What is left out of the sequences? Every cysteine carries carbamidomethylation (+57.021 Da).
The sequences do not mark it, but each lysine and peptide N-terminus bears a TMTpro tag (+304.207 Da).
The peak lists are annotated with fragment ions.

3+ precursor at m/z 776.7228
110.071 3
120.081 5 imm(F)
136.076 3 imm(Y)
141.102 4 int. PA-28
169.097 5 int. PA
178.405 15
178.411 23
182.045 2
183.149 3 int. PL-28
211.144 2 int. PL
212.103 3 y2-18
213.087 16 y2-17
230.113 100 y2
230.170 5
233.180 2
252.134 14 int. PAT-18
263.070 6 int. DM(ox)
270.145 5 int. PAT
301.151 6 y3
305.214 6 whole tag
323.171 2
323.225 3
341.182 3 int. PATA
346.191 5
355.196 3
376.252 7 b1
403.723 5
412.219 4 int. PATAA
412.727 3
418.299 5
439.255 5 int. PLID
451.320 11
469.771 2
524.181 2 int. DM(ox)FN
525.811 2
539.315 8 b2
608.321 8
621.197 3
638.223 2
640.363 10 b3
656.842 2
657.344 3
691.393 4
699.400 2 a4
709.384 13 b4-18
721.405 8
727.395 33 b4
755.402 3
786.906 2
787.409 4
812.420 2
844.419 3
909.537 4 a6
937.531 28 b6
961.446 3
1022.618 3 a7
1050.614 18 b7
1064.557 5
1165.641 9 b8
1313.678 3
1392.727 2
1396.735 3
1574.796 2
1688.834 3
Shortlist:
- AYTSPLIDM(ox)FNNPATAAPN (almost certain)
Modified residues: oxidation on M9
Precursor mass error: +1.6 ppm
Bonds covered: 9 of 18
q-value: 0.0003
Protein: BAR/IMD domain-containing adapter protein 2-like 1 (BAIAP2L1, Q9UHR4)
Taxon: Homo sapiens
Precursor neutral mass: 2327.147 Da
Specificity: one end was not made by the enzyme
Residues whose order the peaks leave open: P5-L6, M9-A16, P18-N19

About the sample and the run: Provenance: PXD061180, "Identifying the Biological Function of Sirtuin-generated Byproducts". Material from Homo sapiens was analysed. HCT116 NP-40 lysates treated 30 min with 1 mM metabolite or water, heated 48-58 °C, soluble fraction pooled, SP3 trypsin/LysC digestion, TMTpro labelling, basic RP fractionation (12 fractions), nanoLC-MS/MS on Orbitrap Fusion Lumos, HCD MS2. Experimental condition: strain: HCT116; material: cell lysate; extract: soluble fraction after 48-58 °C heat gradient; multiplexed treatments: water control, O-acetyl-ADP-ribose, ADP-ribose, nicotinamide, NAD, AMP (1 mM each). For digestion, trypsin was used. Note that the data were acquired on Orbitrap Fusion Lumos with HCD fragmentation.